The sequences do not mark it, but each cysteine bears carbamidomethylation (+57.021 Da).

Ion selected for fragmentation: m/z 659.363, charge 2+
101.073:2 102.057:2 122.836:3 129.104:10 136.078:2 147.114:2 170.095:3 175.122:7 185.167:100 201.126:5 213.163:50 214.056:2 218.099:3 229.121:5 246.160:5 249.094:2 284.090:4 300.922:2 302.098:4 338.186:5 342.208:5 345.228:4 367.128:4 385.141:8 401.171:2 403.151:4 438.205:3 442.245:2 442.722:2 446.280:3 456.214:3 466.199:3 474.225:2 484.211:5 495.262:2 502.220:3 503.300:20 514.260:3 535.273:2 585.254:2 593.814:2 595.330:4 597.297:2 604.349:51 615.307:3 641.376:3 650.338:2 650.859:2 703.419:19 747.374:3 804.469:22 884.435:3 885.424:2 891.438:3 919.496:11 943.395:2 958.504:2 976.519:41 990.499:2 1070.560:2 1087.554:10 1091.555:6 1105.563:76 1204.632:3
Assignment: LVEGDTVTGTVAR (prob. 99%)
Modifications: none; Matched intensity: 80%; Bond coverage: 12 of 12; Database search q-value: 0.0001
Peak labels: 102.057: immonium E, 175.122: y1, 185.167: a2, 201.126: TV internal, 213.163: b2, 229.121: VE internal, 246.160: y2, 342.208: b3, 345.228: y3, 401.171: VEGD internal, 403.151: EGDT internal, 446.280: y4, 503.300: y5, 514.260: b5, 593.814: y12-H2O²⁺, 597.297: b6-H2O, 604.349: y6, 615.307: b6, 703.419: y7, 804.469: y8, 919.496: y9, 958.504: y10-H2O, 976.519: y10, 1087.554: y11-H2O, 1105.563: y11, 1204.632: y12

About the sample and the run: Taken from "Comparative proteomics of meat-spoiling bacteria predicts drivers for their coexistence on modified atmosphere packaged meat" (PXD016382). Conditions of this sample: material: bacterial cells; medium: meat simulation medium; time: exponential growth phase. The protein sample was treated with trypsin for digestion. Spectra were recorded on Q Exactive HF-X using HCD fragmentation.